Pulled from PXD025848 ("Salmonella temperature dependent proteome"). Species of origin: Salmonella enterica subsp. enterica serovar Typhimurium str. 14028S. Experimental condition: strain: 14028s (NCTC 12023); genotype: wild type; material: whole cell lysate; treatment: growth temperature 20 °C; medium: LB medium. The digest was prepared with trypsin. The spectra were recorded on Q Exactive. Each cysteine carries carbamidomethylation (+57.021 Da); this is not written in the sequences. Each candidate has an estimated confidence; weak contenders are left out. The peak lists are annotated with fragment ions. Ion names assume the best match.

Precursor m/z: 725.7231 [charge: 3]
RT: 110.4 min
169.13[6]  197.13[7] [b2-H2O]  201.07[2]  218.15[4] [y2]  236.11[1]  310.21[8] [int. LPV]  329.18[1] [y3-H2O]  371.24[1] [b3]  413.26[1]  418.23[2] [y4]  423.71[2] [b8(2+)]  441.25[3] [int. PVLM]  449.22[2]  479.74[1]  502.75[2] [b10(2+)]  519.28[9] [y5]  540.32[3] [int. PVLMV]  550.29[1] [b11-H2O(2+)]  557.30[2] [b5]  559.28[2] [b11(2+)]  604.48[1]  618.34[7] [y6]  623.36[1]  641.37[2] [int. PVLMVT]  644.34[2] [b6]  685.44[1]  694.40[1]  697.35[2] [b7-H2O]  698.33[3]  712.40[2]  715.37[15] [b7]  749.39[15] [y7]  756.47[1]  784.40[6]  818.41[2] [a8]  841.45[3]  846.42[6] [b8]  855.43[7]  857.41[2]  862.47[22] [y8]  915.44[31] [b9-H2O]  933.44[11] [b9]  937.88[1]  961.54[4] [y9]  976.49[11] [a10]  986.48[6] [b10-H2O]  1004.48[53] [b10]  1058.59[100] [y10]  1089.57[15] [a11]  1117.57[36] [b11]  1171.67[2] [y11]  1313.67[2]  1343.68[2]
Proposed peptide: TIRADSAMSALPVLMVTAEAK
Estimated probability: 0.99
Formula: C93H163N25O30S2 | Mass error: +1.6 ppm